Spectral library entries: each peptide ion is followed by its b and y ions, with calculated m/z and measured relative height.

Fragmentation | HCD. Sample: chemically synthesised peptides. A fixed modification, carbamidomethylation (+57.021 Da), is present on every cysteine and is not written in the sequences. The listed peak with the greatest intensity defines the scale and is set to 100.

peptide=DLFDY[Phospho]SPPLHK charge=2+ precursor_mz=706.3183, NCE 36
* 147.113 10% "y1"
* 229.118 40% "b2"
* 284.172 34% "y2"
* 376.187 5% "b3"
* 397.256 4% "y3"
* 461.215 2% "y7++"
* 491.214 2% "b4"
* 494.309 26% "y4"
* 518.729 7% "y8++"
* 591.361 100% "y5"
* 592.263 10% "y9++"
* 678.393 27% "y6"
* 921.423 25% "y7"
* 1036.450 36% "y8"
* 1183.518 15% "y9"

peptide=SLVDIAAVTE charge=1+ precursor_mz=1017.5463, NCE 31
* 201.123 66% "b2"
* 249.108 25% "y2"
* 300.192 29% "b3"
* 415.219 100% "b4"
* 490.251 16% "y5"
* 528.303 44% "b5"
* 599.340 45% "b6"
* 670.377 76% "b7"

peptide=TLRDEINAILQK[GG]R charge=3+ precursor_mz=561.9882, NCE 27
* 175.119 4% "y1"
* 329.703 12% "y4++"
* 386.245 8% "y5++"
* 417.257 10% "y2"
* 421.722 16% "b7++"
* 457.241 29% "b8++"
* 478.785 2% "y7++"
* 486.267 1% "b4"
* 513.783 6% "b9++"
* 545.315 45% "y3"
* 570.325 2% "b10++"
* 615.310 8% "b5"
* 658.399 100% "y4"
* 728.394 13% "b6"
* 735.413 1% "y11++"
* 771.484 19% "y5"
* 842.437 10% "b7"
* 913.474 53% "b8"
* 956.564 4% "y7"
* 1026.558 16% "b9"
* 1139.642 2% "b10"

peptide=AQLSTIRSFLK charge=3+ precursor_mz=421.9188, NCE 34
* 147.113 83% "y1"
* 200.103 73% "b2"
* 204.136 6% "y3++"
* 260.197 25% "y2"
* 313.187 2% "b3"
* 382.245 7% "y6++"
* 407.265 2% "y3"
* 432.769 25% "y7++"
* 476.285 80% "y8++"
* 494.297 6% "y4"
* 532.827 62% "y9++"
* 596.856 2% "y10++"
* 650.398 19% "y5"
* 763.482 24% "y6"
* 864.530 47% "y7"
* 951.562 100% "y8"
* 1064.646 3% "y9"

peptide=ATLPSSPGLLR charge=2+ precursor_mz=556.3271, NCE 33
* 173.092 7% "b2"
* 175.119 3% "y1"
* 278.184 2% "y5++"
* 413.743 49% "y8++"
* 458.309 2% "y4"
* 470.285 6% "y9++"
* 555.361 20% "y5"
* 642.393 16% "y6"
* 729.425 25% "y7"
* 826.478 100% "y8"
* 939.562 5% "y9"

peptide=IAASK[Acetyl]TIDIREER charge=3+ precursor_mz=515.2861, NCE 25
* 185.128 15% "b2"
* 256.166 2% "b3"
* 304.162 2% "y2"
* 351.698 12% "y5++"
* 465.754 1% "y7++"
* 516.278 6% "y8++"
* 601.330 7% "y9++"
* 644.846 24% "y10++"
* 680.365 100% "y11++"
* 702.389 2% "y5"
* 715.884 61% "y12++"
* 842.462 2% "b8"

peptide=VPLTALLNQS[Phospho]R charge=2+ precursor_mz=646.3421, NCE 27
* 175.119 17% "y1"
* 197.128 56% "b2"
* 310.213 25% "b3"
* 342.117 4% "y2"
* 411.260 20% "b4"
* 482.297 27% "b5"
* 584.219 27% "y4"
* 595.381 19% "b6"
* 596.808 100% "y10++"
* 697.303 38% "y5"
* 708.465 9% "b7"
* 810.387 37% "y6"
* 881.424 42% "y7"
* 982.472 56% "y8"
* 1095.556 44% "y9"
* 1192.609 8% "y10"

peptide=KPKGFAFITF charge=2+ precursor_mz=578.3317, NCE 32
* 166.086 52% "y1"
* 226.155 12% "b2"
* 267.134 100% "y2"
* 354.250 4% "b3"
* 380.218 2% "y3"
* 388.726 13% "b7++"
* 411.271 2% "b4"
* 445.268 9% "b8++"
* 495.792 9% "b9++"
* 558.340 7% "b5"
* 629.377 17% "b6"
* 776.445 76% "b7"
* 889.529 84% "b8"
* 930.508 2% "y8"
* 990.577 15% "b9"
* 1027.561 3% "y9"

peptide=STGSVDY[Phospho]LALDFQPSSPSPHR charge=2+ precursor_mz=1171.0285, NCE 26
* 175.119 7% "y1"
* 312.178 1% "y2"
* 333.140 2% "b4"
* 409.231 12% "y3"
* 432.209 2% "b5"
* 496.263 2% "y4"
* 547.236 4% "b6"
* 593.315 20% "y5"
* 680.347 9% "y6"
* 767.379 4% "y7"
* 790.266 8% "b7"
* 864.432 100% "y8"
* 897.914 4% "y15++"
* 903.350 11% "b8"
* 955.428 5% "y16++"
* 974.387 12% "b9"
* 992.491 20% "y9"
* 1004.962 3% "y17++"
* 1048.478 2% "y18++"
* 1076.989 8% "y19++"
* 1087.471 10% "b10"
* 1139.559 35% "y10"
* 1202.498 17% "b11"
* 1254.586 32% "y11"
* 1349.566 5% "b12"
* 1367.670 16% "y12"
* 1438.707 13% "y13"
* 1477.625 9% "b13"
* 1551.791 5% "y14"